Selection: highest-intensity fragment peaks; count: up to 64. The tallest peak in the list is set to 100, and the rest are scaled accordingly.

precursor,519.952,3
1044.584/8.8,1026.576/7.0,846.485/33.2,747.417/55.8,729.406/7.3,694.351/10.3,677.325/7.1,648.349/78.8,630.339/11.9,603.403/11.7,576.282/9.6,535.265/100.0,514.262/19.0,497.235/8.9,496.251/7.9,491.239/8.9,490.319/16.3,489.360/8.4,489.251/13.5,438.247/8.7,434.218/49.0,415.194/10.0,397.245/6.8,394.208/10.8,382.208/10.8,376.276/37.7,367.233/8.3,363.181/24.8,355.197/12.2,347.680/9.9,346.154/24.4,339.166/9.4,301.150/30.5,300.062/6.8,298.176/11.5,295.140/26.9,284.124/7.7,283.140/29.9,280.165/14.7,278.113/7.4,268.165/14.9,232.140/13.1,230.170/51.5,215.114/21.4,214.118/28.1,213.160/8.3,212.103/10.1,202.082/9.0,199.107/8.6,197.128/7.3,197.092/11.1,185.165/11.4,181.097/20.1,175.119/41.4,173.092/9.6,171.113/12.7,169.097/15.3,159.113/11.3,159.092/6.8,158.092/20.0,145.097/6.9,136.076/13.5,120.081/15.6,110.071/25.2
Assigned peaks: {"y5": 535.265, "y6": 648.349, "y7": 747.417, "y4": 434.218, "y1": 175.119, "y8": 846.485, "b3": 301.150, "b3-H2O": 283.140, "b2": 214.118, "y3": 363.181, "y3-NH3": 346.154, "y2-NH3": 215.114, "internal-PT-H2O": 181.097, "y1-NH3": 158.092, "b5": 514.262, "internal-PTV-H2O": 280.165, "y2": 232.140, "internal-PT-CO": 171.113, "y6-H2O": 630.339, "internal-PTV": 298.176, "internal-VL-CO": 185.165, "b2-NH3": 197.092, "b4-H2O": 382.208, "b7-H2O": 694.351, "internal-NP": 212.103, "internal-NSVN": 415.194, "internal-TA": 173.092, "internal-NS": 202.082, "b5-NH3": 497.235, "y10": 1044.584, "internal-PT": 199.107, "internal-VL": 213.160, "b5-H2O": 496.251, "b3-NH3": 284.124, "y7-H2O": 729.406, "y10-H2O": 1026.576, "internal-TA-CO": 145.097, "internal-PTVV": 397.245}
Candidate: VNSVNPTVVLTAMGR (99%)
Molecular formula: C66H116N20O21S | Calculated monoisotopic mass: 1556.8345 Da | Intensity explained: 68% | Backbone bonds with an ion: 11 of 14 | Neutral mass: 1556.834 Da | Residues the ladder does not order: V1-N2, V4-N5, P6-T7

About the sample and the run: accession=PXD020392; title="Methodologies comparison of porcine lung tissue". Derived from Sus scrofa domesticus. Experimental condition: material: lung tissue; tmt mix: control and hydrogen sulfide inhalation lung samples; fraction: fraction 4. Digest: trypsin. Acquired on Orbitrap Fusion Lumos with HCD.